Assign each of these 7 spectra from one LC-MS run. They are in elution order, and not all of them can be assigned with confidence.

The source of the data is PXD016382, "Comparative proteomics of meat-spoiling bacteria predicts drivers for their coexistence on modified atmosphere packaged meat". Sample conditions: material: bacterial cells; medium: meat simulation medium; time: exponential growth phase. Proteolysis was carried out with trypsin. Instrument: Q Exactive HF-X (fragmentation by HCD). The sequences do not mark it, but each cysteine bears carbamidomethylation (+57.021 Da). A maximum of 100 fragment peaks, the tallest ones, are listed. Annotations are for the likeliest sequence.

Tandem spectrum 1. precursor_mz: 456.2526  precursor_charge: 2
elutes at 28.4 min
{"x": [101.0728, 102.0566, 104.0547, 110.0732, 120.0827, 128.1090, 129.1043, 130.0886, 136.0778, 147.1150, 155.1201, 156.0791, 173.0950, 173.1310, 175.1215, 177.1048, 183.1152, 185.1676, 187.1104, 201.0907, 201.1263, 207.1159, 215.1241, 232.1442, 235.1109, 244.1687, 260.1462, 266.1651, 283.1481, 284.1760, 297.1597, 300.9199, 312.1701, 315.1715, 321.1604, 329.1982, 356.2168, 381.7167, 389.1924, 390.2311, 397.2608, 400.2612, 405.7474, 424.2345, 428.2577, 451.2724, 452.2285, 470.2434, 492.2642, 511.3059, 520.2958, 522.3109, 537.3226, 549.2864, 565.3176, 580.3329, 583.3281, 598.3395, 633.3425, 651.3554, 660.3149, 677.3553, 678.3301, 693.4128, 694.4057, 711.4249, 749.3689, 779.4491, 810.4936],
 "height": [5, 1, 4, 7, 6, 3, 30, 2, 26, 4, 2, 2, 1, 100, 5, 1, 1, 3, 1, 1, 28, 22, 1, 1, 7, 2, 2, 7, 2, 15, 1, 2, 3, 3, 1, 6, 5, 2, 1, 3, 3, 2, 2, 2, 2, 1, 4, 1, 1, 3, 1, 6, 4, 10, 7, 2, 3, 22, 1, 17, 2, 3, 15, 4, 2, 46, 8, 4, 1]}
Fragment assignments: 175.1215 [y1], 451.2724 [y3], 522.3109 [y4], 651.3554 [y5], 779.4491 [y6], 390.2311 [y6^2], 260.1462 [b2], 389.1924 [b3], 321.1604 [y2-NH3], 633.3425 [y5-H2O], 381.7167 [y6-NH3^2], 102.0566 [Imm-E], 104.0547 [Imm-M], 136.0778 [Imm-Y]
Candidate peptides: {"MKEALYR as its M+1 isotope": "65%"}

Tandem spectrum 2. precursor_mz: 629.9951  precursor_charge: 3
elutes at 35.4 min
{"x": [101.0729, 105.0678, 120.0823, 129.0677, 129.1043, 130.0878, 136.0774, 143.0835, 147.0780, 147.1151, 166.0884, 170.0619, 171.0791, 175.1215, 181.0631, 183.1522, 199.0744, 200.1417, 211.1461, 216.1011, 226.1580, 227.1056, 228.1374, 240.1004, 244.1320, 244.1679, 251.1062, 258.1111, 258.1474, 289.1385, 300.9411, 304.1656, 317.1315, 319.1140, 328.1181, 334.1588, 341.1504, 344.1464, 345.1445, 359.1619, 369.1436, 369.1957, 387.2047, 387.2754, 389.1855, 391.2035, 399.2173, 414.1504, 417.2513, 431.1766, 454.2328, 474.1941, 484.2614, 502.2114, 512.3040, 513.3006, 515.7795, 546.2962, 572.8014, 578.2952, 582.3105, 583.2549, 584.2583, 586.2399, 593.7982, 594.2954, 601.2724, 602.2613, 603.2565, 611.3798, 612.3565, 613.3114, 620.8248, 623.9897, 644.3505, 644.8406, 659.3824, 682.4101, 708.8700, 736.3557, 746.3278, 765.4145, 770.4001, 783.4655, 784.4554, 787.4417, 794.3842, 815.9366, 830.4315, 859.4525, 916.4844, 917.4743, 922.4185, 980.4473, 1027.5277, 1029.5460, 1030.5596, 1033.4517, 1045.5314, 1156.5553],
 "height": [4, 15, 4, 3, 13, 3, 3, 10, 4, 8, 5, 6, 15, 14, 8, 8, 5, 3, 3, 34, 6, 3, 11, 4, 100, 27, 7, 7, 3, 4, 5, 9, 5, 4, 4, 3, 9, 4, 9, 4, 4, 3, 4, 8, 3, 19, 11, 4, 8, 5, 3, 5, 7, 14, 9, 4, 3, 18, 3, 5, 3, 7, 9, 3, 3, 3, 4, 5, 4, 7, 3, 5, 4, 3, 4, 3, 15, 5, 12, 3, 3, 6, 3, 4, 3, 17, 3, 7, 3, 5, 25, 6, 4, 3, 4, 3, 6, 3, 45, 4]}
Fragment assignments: 147.1151 [y1], 244.1679 [y2], 644.3505 [y11^2], 708.8700 [y12^2], 765.4145 [y13^2], 815.9366 [y14^2], 859.4525 [y15^2], 171.0791 [b2], 258.1111 [b3], 359.1619 [b4], 594.2954 [b11^2], 129.1043 [y1-H2O], 130.0878 [y1-NH3], 226.1580 [y2-H2O], 240.1004 [b3-H2O], 341.1504 [b4-H2O], 454.2328 [b5-H2O], 143.0835 [a2], 623.9897 [precursor-H2O^3]
Candidate peptides: {"(+26.02)-SGSTIETTMRPDDKVPK": "75%"}

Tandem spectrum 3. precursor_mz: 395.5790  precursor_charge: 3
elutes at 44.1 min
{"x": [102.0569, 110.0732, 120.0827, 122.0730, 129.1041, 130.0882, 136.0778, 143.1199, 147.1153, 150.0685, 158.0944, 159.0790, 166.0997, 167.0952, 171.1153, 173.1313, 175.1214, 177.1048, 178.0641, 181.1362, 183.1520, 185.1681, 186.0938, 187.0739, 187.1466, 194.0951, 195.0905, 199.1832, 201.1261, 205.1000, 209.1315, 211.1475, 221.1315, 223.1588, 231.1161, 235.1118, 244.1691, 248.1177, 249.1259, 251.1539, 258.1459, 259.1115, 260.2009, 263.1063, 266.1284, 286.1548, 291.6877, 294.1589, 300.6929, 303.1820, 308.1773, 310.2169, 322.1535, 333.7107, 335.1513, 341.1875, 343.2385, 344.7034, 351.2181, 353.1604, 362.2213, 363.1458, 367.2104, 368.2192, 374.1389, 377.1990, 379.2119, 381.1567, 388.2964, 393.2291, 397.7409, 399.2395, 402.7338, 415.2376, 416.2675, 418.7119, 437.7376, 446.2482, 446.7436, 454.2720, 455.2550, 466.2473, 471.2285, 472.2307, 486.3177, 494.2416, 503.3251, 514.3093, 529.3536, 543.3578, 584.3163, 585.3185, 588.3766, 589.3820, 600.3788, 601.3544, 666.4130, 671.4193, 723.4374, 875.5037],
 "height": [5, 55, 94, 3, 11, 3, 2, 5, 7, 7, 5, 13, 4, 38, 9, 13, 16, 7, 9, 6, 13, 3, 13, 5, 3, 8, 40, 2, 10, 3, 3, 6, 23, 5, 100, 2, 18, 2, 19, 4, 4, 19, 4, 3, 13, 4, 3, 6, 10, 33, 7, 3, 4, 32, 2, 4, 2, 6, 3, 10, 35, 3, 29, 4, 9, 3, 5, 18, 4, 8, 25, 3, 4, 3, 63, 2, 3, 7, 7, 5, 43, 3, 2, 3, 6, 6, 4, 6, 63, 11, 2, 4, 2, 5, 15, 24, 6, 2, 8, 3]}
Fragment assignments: 147.1153 [y1], 260.2009 [y2], 388.2964 [y3], 503.3251 [y4], 600.3788 [y5], 300.6929 [y5^2], 671.4193 [y6], 875.5037 [y8], 211.1475 [b2], 310.2169 [b3], 514.3093 [b5], 129.1041 [y1-H2O], 130.0882 [y1-NH3], 291.6877 [y5-H2O^2], 183.1520 [a2], 486.3177 [a5], 120.0827 [Imm-F]
Candidate peptides: {"PIVGFAPDKLK": "90%"}
Precursor error: +15.7 ppm
Matched intensity: 16%
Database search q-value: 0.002

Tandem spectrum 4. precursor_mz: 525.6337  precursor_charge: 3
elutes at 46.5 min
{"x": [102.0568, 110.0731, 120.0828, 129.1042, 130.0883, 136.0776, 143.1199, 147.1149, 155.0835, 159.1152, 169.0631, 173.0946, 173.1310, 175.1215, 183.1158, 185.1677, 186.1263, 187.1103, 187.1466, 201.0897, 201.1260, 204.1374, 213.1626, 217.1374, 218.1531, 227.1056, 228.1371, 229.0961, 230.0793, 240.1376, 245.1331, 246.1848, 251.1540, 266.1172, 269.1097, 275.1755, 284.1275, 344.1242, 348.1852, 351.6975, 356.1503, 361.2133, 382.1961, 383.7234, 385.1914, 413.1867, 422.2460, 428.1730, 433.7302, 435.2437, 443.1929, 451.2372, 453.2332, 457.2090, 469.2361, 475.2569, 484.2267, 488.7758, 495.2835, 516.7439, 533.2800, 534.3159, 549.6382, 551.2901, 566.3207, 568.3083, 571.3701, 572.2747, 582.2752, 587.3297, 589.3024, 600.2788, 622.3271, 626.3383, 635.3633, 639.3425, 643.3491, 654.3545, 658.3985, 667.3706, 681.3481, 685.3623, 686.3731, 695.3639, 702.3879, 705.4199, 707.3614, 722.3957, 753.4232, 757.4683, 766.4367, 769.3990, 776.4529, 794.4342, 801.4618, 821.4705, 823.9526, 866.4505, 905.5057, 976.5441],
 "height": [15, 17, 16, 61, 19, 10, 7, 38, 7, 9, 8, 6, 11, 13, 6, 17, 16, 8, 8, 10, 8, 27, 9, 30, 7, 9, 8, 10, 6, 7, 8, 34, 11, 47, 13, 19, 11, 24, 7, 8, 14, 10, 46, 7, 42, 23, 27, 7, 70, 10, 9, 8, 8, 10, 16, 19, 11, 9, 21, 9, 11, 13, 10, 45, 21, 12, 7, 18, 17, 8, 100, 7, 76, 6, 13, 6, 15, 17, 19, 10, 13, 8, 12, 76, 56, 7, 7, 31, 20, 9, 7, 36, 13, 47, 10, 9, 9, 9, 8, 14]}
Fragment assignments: 175.1215 [y1], 435.2437 [y3], 534.3159 [y4], 635.3633 [y5], 722.3957 [y6], 821.4705 [y7], 186.1263 [b2], 654.3545 [b6], 753.4232 [b7], 658.3985 [y6-CH4SO], 757.4683 [y7-CH4SO], 686.3731 [y12-NH3^2], 102.0568 [Imm-E]
Candidate peptides: {"GKPEELVVSTVM(+15.99)LR as its M+1 isotope": "90%"}
Matched intensity: 11%
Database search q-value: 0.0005

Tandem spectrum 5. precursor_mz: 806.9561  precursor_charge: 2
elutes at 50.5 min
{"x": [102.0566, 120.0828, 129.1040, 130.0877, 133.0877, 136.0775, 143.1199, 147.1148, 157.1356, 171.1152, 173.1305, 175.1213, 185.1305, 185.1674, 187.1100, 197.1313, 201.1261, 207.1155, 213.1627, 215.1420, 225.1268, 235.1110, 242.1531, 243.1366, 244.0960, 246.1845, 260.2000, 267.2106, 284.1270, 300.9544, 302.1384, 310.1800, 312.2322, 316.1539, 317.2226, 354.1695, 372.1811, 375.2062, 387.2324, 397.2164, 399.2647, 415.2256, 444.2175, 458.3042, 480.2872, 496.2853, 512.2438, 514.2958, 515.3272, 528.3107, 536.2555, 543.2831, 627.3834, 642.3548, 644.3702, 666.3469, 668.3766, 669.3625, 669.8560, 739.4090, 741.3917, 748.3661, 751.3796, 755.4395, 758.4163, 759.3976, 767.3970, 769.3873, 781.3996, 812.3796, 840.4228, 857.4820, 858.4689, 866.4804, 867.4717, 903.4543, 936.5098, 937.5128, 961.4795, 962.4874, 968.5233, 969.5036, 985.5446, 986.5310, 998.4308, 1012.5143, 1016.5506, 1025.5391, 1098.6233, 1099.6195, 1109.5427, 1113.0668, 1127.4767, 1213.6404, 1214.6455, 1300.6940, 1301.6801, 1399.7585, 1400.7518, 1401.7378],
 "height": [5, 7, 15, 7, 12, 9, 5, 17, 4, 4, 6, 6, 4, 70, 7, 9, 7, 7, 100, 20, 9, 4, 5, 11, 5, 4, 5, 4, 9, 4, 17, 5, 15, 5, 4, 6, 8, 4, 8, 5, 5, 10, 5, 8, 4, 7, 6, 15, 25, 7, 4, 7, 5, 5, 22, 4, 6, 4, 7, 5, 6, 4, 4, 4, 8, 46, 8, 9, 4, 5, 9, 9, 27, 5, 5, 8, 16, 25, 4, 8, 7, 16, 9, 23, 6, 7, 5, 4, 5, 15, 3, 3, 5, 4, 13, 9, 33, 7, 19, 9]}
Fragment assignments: 147.1148 [y1], 260.2000 [y2], 458.3042 [y4], 515.3272 [y5], 644.3702 [y6], 759.3976 [y7], 858.4689 [y8], 986.5310 [y9], 1099.6195 [y10], 1214.6455 [y11], 1301.6801 [y12], 1400.7518 [y13], 213.1627 [b2], 312.2322 [b3], 399.2647 [b4], 514.2958 [b5], 627.3834 [b6], 755.4395 [b7], 129.1040 [y1-H2O], 130.0877 [y1-NH3], 741.3917 [y7-H2O], 968.5233 [y9-H2O], 969.5036 [y9-NH3], 496.2853 [b5-H2O], 185.1674 [a2], 187.1100 [internal VS], 197.1313 [internal TL-H2O], 215.1420 [internal TL], 242.1531 [internal IQ], 284.1270 [internal EGP], 302.1384 [internal VSD], 316.1539 [internal SDI], 415.2256 [internal VSDI], 444.2175 [internal SDIQ], 102.0566 [Imm-E]
Candidate peptides: {"LVVSDIQVN(+0.98)EGPTLK": "98%"}
Precursor error: +15.9 ppm
Matched intensity: 60%
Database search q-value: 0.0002

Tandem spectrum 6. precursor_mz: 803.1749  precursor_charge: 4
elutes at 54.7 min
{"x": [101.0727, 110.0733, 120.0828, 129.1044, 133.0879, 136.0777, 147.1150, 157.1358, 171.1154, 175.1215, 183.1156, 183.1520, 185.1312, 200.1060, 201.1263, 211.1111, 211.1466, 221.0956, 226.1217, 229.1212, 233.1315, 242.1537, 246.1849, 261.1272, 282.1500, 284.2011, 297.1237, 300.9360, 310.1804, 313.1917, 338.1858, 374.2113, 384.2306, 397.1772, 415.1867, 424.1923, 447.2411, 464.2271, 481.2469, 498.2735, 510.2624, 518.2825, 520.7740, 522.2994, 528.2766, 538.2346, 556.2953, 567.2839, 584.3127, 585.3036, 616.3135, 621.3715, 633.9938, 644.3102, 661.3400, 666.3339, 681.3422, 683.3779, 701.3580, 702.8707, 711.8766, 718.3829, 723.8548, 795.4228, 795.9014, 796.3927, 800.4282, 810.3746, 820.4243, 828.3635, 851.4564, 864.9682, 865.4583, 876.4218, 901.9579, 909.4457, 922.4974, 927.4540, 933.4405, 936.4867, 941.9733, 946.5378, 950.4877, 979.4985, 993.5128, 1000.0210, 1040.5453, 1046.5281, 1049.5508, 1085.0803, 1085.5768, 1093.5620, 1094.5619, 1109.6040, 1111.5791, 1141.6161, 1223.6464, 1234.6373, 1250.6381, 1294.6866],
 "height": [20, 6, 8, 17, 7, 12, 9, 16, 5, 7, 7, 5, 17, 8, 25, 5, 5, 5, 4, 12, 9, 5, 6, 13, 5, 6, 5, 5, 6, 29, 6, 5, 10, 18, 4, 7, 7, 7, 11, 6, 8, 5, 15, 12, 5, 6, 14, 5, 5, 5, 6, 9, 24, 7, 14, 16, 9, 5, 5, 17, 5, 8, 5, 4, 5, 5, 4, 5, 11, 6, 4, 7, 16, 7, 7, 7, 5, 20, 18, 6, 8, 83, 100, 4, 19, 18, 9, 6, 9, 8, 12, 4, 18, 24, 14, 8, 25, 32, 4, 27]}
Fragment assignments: 147.1150 [y1], 310.1804 [y2], 447.2411 [y3], 518.2825 [y4], 681.3422 [y5], 851.4564 [y7], 922.4974 [y8], 1234.6373 [y11], 820.4243 [y14^2], 901.9579 [y15^2], 950.4877 [y16^2], 633.9938 [y16^3], 1000.0210 [y17^2], 1049.5508 [y18^2], 1085.0803 [y19^2], 1141.6161 [y20^2], 229.1212 [b2], 415.1867 [b4], 528.2766 [b5], 927.4540 [b10], 1040.5453 [b11], 1111.5791 [b12], 129.1044 [y1-H2O], 941.9733 [y16-NH3^2], 211.1111 [b2-H2O], 282.1500 [b3-H2O], 397.1772 [b4-H2O], 510.2624 [b5-H2O], 567.2839 [b6-H2O], 810.3746 [b9-H2O], 909.4457 [b10-H2O], 1093.5620 [b12-H2O], 201.1263 [a2], 242.1537 [internal LGA], 284.2011 [internal VLA], 313.1917 [internal KPS], 424.1923 [internal PYY], 538.2346 [internal PYYN], 666.3339 [internal PYYNK], 101.0727 [Imm-Q], 110.0733 [Imm-H], 136.0777 [Imm-Y], 1085.5768 [y19^2 13C], 1094.5619 [b12-H2O 13C]
Candidate peptides: {"EVADLGADGVLAVVPYYNKPSQAGIYAHYK as its M+1 isotope": "99%"}
Matched intensity: 50%
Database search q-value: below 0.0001

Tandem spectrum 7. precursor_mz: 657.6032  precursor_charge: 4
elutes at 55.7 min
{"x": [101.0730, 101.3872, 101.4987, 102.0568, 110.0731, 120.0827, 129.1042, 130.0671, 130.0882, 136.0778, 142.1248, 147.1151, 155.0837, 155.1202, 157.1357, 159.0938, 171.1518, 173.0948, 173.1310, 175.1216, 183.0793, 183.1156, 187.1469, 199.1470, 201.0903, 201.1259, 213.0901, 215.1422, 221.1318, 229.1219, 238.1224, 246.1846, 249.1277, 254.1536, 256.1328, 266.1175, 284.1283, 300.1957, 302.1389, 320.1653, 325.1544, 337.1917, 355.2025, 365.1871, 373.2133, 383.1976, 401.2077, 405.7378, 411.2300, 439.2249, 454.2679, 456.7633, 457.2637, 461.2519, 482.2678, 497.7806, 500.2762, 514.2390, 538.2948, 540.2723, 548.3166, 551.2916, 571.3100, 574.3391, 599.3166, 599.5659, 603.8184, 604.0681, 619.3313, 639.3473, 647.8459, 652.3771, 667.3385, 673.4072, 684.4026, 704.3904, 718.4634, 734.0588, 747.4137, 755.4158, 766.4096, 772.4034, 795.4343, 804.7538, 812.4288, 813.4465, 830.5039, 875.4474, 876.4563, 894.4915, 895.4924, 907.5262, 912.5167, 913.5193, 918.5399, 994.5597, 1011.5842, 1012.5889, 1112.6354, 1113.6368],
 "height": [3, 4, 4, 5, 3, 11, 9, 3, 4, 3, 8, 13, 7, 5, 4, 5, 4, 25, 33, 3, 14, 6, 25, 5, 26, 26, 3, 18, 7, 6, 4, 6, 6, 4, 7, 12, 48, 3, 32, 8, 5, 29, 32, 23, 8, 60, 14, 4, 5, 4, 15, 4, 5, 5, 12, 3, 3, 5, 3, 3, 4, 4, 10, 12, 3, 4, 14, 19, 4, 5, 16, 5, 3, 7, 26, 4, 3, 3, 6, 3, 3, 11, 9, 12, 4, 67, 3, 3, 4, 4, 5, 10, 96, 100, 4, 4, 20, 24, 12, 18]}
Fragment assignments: 175.1216 [y1], 461.2519 [y4], 574.3391 [y5], 673.4072 [y6], 405.7378 [y7^2], 907.5262 [y8], 454.2679 [y8^2], 994.5597 [y9], 497.7806 [y9^2], 619.3313 [y11^2], 647.8459 [y12^2], 704.3904 [y13^2], 812.4288 [y15^2], 734.0588 [y20^3], 772.4034 [y21^3], 804.7538 [y22^3], 603.8184 [y22^4], 215.1422 [b2], 187.1469 [a2], 101.0730 [Imm-Q], 110.0731 [Imm-H], 120.0827 [Imm-F], 159.0938 [Imm-W], 604.0681 [y22^4 13C]
Candidate peptides: {"ITPN(+0.98)GMIKFDTLGGWSPHVLSAQR as its M+1 isotope": "85%"}
Matched intensity: 18%